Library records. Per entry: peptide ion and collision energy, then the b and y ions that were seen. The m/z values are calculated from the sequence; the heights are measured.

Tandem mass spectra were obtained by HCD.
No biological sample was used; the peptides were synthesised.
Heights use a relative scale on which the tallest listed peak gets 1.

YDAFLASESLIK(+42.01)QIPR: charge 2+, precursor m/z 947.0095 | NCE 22
175.119;0.020 y1 | 272.172;1.000 y2
279.098;0.030 b2 | 350.135;0.120 b3
385.256;0.270 y3 | 497.203;0.110 b4
513.314;0.310 y4 | 610.287;0.180 b5
681.324;0.190 b6 | 683.420;0.480 y5
698.912;0.020 y12(2+) | 768.356;0.050 b7
772.446;0.030 y13(2+) | 796.504;0.300 y6
807.964;0.020 y14(2+) | 897.399;0.100 b8
909.588;0.140 y7 | 984.431;0.050 b9
996.620;0.310 y8 | 1097.515;0.070 b10
1125.663;0.170 y9 | 1210.599;0.130 b11
1212.695;0.470 y10 | 1283.732;0.460 y11
1380.705;0.080 b12 | 1396.816;0.140 y12
1508.763;0.080 b13 | 1543.884;0.020 y13
1621.847;0.170 b14

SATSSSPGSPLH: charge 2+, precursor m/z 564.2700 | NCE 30
156.077;0.180 y1 | 159.076;0.230 b2
260.124;0.160 b3 | 304.164;0.130 y6(2+)
347.156;0.040 b4 | 347.680;0.020 y7(2+)
366.214;0.260 y3 | 434.188;0.020 b5
453.246;0.060 y4 | 510.267;0.100 y5
607.320;1.000 y6 | 694.352;0.350 y7
781.384;0.340 y8 | 868.416;0.330 y9
969.464;0.170 y10

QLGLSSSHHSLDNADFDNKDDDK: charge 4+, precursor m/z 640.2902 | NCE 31
147.113;0.612 y1 | 242.150;0.209 b2
262.140;1.000 y2 | 367.669;0.299 y6(2+)
377.167;0.209 y3 | 425.183;0.194 y7(2+)
498.717;0.537 y8(2+) | 583.583;0.328 y15(3+)
629.270;0.179 y16(3+) | 716.302;0.955 y19(3+)
734.332;0.388 y6 | 773.004;0.522 y21(3+)
806.342;0.418 y14(2+) | 849.358;0.194 y7
874.872;0.179 y15(2+) | 943.401;0.209 y16(2+)
986.917;0.224 y17(2+) | 996.427;0.463 y8
1073.949;0.194 y19(2+) | 1111.454;0.373 y9

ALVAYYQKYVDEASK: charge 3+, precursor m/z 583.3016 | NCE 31
147.113;0.110 y1 | 185.128;1.000 b2
284.197;0.240 b3 | 355.234;0.050 b4
470.243;0.050 y8(2+) | 518.297;0.030 b5
534.272;0.110 y9(2+) | 615.804;0.470 y10(2+)
681.361;0.010 b6 | 697.335;0.590 y11(2+)
732.854;0.760 y12(2+) | 782.388;0.630 y13(2+)
809.419;0.010 b7 | 838.930;0.020 y14(2+)
939.478;0.570 y8 | 1067.537;0.300 y9
1230.600;0.210 y10 | 1393.663;0.060 y11
1464.701;0.010 y12

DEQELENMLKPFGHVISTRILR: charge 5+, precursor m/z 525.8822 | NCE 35
175.119;0.210 y1 | 245.077;0.230 b2
288.203;0.020 y2 | 365.565;0.070 y9(3+)
373.135;0.050 b3 | 373.238;0.040 y6(2+)
384.572;0.030 y10(3+) | 401.287;0.010 y3
429.780;0.140 y7(2+) | 433.595;0.020 y11(3+)
465.945;0.420 y12(3+) | 479.314;0.170 y8(2+)
502.178;0.020 b4 | 508.644;0.180 y13(3+)
546.339;0.050 y14(3+) | 547.843;0.040 y9(2+)
576.354;0.140 y10(2+) | 590.019;0.090 y15(3+)
628.033;0.220 y16(3+) | 649.888;0.110 y11(2+)
671.047;0.180 y17(3+) | 698.415;1.000 y12(2+)
708.742;0.070 y18(3+) | 762.462;0.120 y13(2+)
819.004;0.060 y14(2+) | 884.524;0.020 y15(2+)

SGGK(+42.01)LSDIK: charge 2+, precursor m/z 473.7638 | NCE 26
145.061;0.270 b2 | 147.113;0.280 y1
202.082;0.080 b3 | 260.197;0.720 y2
372.188;0.450 b4 | 373.226;0.100 y6(2+)
375.224;0.120 y3 | 401.737;0.260 y7(2+)
430.248;0.250 y8(2+) | 462.256;0.600 y4
485.272;0.190 b5 | 572.304;0.030 b6
575.340;1.000 y5 | 687.331;0.150 b7
745.445;0.190 y6 | 800.415;0.040 b8
802.467;0.470 y7 | 859.488;0.170 y8

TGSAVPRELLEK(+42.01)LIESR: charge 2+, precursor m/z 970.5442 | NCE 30
175.119;0.340 y1 | 262.151;1.000 y2
317.146;0.200 b4 | 416.214;0.240 b5
617.362;0.080 y5 | 662.367;0.080 b12(2+)
718.909;0.080 b13(2+) | 762.941;0.400 y12(2+)
787.467;0.340 y6 | 798.410;0.070 b8
847.994;0.070 y14(2+) | 916.510;0.070 y7
1142.678;0.090 y9 | 1153.621;0.280 b11
1271.721;0.090 y10 | 1323.727;0.100 b12
1436.811;0.090 b13 | 1678.937;0.580 b15
1765.969;0.060 b16

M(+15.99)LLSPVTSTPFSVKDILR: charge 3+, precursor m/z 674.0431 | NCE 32
175.119;0.100 y1 | 261.127;1.000 b2
288.203;0.040 y2 | 322.708;0.020 y5(2+)
374.211;0.900 b3 | 401.287;0.200 y3
415.758;0.040 y7(2+) | 461.243;0.170 b4
489.293;0.030 y8(2+) | 516.314;0.110 y4
537.819;0.410 y9(2+) | 588.343;0.110 y10(2+)
631.859;0.100 y11(2+) | 644.409;0.140 y5
657.364;0.030 b6 | 682.383;0.410 y12(2+)
731.917;0.110 y13(2+) | 743.477;0.070 y6
780.443;0.850 y14(2+) | 823.959;0.520 y15(2+)
830.509;0.150 y7 | 880.501;0.160 y16(2+)
937.043;0.010 y17(2+) | 977.578;0.080 y8
1074.631;0.960 y9 | 1175.678;0.150 y10
1262.710;0.200 y11 | 1363.758;0.230 y12
1462.826;0.050 y13 | 1559.879;0.010 y14